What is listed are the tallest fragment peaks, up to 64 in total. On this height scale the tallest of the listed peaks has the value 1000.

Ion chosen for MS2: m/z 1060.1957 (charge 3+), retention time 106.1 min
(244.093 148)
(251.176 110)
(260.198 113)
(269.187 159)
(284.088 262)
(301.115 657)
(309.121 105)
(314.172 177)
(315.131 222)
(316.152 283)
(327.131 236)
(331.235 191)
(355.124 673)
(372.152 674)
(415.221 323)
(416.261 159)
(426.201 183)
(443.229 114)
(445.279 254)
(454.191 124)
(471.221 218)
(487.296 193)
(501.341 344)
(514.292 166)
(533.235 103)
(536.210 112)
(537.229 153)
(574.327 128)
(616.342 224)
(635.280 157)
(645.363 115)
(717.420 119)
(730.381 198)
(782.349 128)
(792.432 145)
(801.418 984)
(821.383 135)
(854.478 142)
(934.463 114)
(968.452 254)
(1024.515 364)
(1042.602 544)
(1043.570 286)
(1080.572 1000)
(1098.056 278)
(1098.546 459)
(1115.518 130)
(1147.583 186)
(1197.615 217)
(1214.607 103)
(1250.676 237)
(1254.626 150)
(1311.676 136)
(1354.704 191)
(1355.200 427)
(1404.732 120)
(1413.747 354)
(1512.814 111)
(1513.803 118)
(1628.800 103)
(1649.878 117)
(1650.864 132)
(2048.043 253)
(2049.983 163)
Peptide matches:
- GNEAVSLDVVFPDADHVYGIPEHTDGLALK (confidence 98%)
Elemental formula: C142H216N36O47 | Mass error: +1.1 ppm | Matched intensity: 60% | Bond coverage: 18 of 29 | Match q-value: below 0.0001
Peak labels: 244.093: int. NE; 251.176: y5 2+; 260.198: y2; 284.088: b3-NH3; 301.115: b3; 314.172: int. DVV; 315.131: int. NEA; 316.152: int. SLD; 331.235: y3; 355.124: b4-NH3; 372.152: b4; 415.221: int. VSLD; 443.229: a5; 454.191: b5-NH3; 471.221: b5; 501.341: y5; 536.210: int. PDADH; 635.280: int. PDADHV; 717.420: y7; 854.478: y8; 1024.515: y19 2+; 1080.572: y10; 1098.056: y20 2+; 1098.546: b21 2+; 1147.583: y21 2+; 1250.676: y12; 1254.626: y23 2+; 1354.704: y25 2+; 1355.200: y25 2+ isotope; 1413.747: y13; 1512.814: y14; 1649.878: y15; 2048.043: y19

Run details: The sample was obtained from Bombyx mori. The sample: material: whole animal; time: pupa, day 3 post-pupation; stage: pupa. Protease: trypsin. Recorded with HCD fragmentation (instrument: Orbitrap Exploris 480).